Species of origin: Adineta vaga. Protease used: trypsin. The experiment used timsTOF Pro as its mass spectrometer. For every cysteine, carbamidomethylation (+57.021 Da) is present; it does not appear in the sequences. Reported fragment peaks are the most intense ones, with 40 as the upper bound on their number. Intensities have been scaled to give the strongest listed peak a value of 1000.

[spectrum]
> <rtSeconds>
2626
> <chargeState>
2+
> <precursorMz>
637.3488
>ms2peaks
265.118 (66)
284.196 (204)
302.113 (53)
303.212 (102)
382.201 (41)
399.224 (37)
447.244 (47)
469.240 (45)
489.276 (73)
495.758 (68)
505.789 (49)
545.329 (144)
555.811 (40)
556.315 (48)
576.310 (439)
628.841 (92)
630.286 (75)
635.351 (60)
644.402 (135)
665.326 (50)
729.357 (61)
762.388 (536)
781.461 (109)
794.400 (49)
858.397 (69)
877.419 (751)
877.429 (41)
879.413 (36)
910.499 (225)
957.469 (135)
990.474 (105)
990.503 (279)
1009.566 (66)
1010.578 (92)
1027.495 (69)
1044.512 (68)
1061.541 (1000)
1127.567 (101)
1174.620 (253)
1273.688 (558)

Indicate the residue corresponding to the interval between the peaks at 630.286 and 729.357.
The spacing comes out at 99.071. That corresponds to valine (V), residue mass 99.068.

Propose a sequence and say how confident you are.
1. YTVEHVLDAVK - very high

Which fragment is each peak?
b2 265.118; int. VLDA 399.224; y8-NH3++ 447.244; y5 545.329; y10++ 555.811; y10++ isotope 556.315; b5 630.286; y6 644.402; b6 729.357; y7 781.461; y8 910.499; b8 957.469; y9 1009.566; b10 1127.567

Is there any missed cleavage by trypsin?
There are none.

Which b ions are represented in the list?
b2, b5, b6, b8 and b10.